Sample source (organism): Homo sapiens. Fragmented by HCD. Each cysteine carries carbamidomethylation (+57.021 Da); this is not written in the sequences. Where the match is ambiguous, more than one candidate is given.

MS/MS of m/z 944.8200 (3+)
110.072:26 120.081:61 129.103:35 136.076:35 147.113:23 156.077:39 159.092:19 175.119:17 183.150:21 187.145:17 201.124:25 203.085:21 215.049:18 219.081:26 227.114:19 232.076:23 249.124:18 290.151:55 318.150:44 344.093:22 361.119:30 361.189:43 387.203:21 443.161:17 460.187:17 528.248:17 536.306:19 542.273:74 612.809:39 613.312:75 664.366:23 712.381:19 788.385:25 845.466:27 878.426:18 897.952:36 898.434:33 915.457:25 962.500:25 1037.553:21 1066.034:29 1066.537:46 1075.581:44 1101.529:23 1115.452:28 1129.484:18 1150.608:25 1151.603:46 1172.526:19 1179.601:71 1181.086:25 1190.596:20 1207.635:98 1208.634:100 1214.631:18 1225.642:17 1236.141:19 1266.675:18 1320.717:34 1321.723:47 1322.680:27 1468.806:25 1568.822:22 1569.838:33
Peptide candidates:
- AAFALGGLGSGFASNREELSALVAPAFAH selected as M+1 (90%)
Modifications: none
Molecular formula: C128H195N35O38
Monoisotopic mass: 2830.4402 Da
Intensity explained: 30%
Order not fixed by the main ion series: A1-F3, G6-L8, G9-L22, P25-F27
Matched peaks:
ion	m/z
immonium H	110.072
immonium F	120.081
y1	156.077
y2	227.114
b3	290.151
b4	361.189
int(APAF)	387.203
y5	542.273
y6	613.312
y7	712.381
y21^2	1066.034
y21^2 13C	1066.537
y24^2	1179.601
y25^2	1236.141